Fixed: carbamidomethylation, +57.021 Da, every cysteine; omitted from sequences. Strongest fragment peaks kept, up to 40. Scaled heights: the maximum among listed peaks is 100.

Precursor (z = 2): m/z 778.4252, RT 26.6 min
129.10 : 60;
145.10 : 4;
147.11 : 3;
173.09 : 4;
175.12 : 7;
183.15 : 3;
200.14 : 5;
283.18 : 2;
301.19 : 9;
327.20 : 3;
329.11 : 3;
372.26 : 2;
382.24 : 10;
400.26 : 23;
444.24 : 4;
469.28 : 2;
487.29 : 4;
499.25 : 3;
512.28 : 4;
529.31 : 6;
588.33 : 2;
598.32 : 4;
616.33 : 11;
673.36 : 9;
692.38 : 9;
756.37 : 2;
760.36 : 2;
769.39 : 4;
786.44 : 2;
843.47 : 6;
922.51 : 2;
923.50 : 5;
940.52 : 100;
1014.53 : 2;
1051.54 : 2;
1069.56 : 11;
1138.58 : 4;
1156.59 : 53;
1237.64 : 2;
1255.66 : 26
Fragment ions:
- 940.52: b10
- 1156.59: y12
- 1255.66: y13
- 400.26: b4
- 1069.56: y11
- 616.33: b6
- 382.24: b4-H2O
- 673.36: y7
- 692.38: y14²⁺
- 301.19: b3
- 175.12: y1
- 843.47: y9
- 529.31: y5
- 200.14: internal-AK
- 923.50: b10-NH3
- 1138.58: y12-H2O
- 487.29: b5
- 598.32: b6-H2O
- 145.10: a2
- 173.09: b2
- 444.24: internal-KVSE
- 512.28: y5-NH3
- 922.51: b10-H2O
- 283.18: b3-H2O
- 469.28: b5-H2O
- 372.26: a4
- 1237.64: y13-H2O
- 1051.54: y11-H2O
- 786.44: y8
Call: TAKVSEPGLGSPSGLR - 0.99
Mods: none
Formula: C66H114N20O23
Monoisotopic mass: 1554.8366 Da
Neutral mass: 1554.836 Da
Stretches of unproven order: T1-A2, P12-L15

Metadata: The sample: run type: standard. Note that fragmentation was by HCD. No biological sample was used; the peptides were synthesised.